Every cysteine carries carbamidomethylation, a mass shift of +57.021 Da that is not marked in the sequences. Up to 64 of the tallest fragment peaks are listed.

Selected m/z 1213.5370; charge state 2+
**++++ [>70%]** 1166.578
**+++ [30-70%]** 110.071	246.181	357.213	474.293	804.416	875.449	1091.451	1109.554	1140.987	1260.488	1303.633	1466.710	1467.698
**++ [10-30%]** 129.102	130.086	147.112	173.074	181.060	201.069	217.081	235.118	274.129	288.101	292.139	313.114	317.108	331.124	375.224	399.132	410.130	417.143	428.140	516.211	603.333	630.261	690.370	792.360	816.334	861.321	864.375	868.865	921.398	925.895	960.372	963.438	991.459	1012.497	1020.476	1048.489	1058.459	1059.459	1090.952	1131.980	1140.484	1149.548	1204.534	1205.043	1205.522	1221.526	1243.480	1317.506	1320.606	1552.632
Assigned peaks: {"147.112": "y1", "246.181": "y2", "375.224": "y3", "474.293": "y4", "603.333": "y5", "690.370": "y6", "804.416": "y7", "875.449": "y8", "1012.497": "y9", "1109.554": "y10", "1166.578": "y11", "1303.633": "y12", "1466.710": "y13", "861.321": "b8", "960.372": "b9", "1260.488": "b11", "1317.506": "b12", "868.865": "b16^2", "1090.952": "b20^2", "1140.484": "b21^2", "129.102": "y1-H2O", "130.086": "y1-NH3", "357.213": "y3-H2O", "1149.548": "y11-NH3", "1243.480": "b11-NH3", "1131.980": "b21-NH3^2", "1204.534": "precursor-H2O^2", "1205.043": "precursor-NH3^2", "217.081": "internal-SE", "235.118": "internal-PH", "292.139": "internal-HGP", "313.114": "internal-NSE-H2O", "317.108": "internal-SDN", "331.124": "internal-NSE", "110.071": "H immonium", "1091.451": "b20^2 isotope", "1140.987": "b21^2 isotope"}
Match: ASDNPCSEVYHGPHANSEVEVK, 99%
Calculated monoisotopic mass: 2425.0605 Da
Mass error: -0.4 ppm
Neutral mass: 2425.059 Da

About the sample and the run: The sample derives from Homo sapiens. These are HCD spectra.